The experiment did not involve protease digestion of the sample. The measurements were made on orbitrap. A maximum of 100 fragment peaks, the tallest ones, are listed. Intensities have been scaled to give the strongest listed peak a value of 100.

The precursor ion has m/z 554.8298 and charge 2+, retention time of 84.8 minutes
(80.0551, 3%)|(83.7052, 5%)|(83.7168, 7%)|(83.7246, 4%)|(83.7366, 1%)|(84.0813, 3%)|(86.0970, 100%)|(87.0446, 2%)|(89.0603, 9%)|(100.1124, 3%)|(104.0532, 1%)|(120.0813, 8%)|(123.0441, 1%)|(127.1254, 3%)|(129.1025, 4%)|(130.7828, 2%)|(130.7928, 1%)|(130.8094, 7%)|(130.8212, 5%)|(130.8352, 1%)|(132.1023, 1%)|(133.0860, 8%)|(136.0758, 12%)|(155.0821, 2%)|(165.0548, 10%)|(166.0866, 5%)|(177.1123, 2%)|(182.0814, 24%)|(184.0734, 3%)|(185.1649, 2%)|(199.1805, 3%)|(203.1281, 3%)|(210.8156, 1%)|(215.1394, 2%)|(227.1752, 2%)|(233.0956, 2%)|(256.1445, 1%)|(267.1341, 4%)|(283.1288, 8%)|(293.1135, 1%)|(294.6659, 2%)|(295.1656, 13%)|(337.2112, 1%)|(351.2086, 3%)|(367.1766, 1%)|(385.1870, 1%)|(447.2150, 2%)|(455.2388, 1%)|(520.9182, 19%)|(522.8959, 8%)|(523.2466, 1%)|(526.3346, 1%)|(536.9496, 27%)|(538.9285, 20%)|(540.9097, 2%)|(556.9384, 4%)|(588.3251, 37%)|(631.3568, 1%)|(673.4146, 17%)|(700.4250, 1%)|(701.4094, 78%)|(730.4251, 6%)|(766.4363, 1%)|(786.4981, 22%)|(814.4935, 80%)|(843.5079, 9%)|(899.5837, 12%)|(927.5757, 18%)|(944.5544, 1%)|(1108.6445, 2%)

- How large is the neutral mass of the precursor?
  1107.645 Da, where the mass equals 2 times (m/z − 1.00728).

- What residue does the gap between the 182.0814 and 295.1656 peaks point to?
  A gap of 113.0842 fits leucine or isoleucine (L/I), residue mass 113.0841.

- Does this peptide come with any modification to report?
  No, there is none to report.

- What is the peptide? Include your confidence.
  #1 RVFANILLY (strong)

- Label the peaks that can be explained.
  86.10 = immonium L/I | 120.08 = immonium F | 136.08 = immonium Y | 182.08 = y1 | 199.18 = internal-IL-CO | 227.18 = internal-IL | 294.67 = b5(2+) | 295.17 = y2 | 351.21 = b6(2+) | 588.33 = b5 | 673.41 = a6 | 701.41 = b6 | 786.50 = a7 | 814.49 = b7 | 899.58 = a8 | 927.58 = b8 | 1108.64 = prec

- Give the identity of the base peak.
  The signal at m/z 86.0970 is annotated immonium L/I: the immonium ion of leucine or isoleucine.